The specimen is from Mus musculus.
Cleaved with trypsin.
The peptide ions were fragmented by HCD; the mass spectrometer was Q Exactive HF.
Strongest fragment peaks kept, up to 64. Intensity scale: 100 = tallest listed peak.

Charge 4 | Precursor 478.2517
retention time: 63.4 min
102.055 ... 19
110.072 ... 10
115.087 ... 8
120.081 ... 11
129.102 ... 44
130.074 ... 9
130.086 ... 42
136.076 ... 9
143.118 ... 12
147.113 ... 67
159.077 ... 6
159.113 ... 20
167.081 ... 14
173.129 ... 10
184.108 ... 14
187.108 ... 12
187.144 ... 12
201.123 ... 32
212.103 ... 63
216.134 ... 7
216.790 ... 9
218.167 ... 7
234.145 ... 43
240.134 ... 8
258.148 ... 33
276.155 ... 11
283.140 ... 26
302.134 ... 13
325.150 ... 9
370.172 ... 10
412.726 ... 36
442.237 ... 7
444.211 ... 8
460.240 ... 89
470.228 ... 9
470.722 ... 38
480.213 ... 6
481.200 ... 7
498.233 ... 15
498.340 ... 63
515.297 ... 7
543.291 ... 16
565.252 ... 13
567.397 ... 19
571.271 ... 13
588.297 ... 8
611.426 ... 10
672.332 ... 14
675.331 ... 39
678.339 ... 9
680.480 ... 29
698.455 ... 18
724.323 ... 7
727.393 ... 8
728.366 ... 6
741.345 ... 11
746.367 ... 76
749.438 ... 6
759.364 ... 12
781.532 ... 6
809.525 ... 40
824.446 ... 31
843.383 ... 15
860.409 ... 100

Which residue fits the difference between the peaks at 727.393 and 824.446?
The match is proline (P): gap 97.053, residue mass 97.053.

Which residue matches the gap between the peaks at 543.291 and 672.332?
Here the gap is 129.041, a match for glutamate (E) with its residue mass of 129.043.

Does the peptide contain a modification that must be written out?
Negative.

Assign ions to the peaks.
147.113 (y1), 187.144 (y3 2+), 727.393 (y6), 824.446 (y7), 412.726 (y7 2+), 159.077 (b2), 543.291 (b5), 672.332 (b6), 759.364 (b7), 129.102 (y1-H2O), 130.086 (y1-NH3), 515.297 (a5), 102.055 (imm. E), 110.072 (imm. H)

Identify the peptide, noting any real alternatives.
ASREVESVDLPNCHLIK
Confidence: 99%

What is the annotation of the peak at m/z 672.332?
m/z 672.332, ion b6, the first 6 residues (ASREVE), charge 1+.

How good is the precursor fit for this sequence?
From the calculated m/z, 478.2505, an error of +2.6 ppm follows.

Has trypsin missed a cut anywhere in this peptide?
Count: 1. Location: after R3.

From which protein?
Serum paraoxonase/arylesterase 2 (Pon2, Q62086), residues 30 to 46.